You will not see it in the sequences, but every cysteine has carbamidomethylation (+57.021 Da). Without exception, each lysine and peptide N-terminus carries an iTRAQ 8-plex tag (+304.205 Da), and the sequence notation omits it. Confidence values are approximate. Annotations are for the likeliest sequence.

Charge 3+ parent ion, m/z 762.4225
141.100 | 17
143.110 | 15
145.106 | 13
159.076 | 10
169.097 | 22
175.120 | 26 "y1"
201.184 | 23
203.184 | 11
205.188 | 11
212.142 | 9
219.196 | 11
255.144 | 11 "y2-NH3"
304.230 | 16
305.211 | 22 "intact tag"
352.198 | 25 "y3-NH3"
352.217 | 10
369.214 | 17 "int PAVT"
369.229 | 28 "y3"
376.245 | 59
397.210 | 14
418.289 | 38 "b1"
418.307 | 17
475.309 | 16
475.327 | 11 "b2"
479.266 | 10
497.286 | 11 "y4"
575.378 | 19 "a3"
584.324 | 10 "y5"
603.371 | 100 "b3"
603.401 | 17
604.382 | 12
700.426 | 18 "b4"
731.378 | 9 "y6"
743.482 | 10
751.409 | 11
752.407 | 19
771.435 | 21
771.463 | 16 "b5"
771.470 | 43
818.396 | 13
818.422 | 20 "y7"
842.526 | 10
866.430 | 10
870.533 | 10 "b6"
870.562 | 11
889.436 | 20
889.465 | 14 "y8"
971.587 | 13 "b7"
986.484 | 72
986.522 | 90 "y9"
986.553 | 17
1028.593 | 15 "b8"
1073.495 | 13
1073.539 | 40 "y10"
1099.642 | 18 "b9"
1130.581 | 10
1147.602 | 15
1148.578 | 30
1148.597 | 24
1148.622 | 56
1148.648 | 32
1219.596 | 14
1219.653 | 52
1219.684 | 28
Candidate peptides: {"LGQPAVTGALSPASFSQPPR": "99%"}
Formula: C95[13C]7H165N28[15N]O30 | Precursor mass error: -1.1 ppm | Share of listed intensity explained: 41% | Bonds covered: 18 of 19 | Protein's organism: Felis catus | Stretches of unproven order: none

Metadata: The sample was prepared from Felis catus. Sample conditions: time: 7 days post-infection. Proteolytic enzyme: trypsin. Instrument = TripleTOF 5600.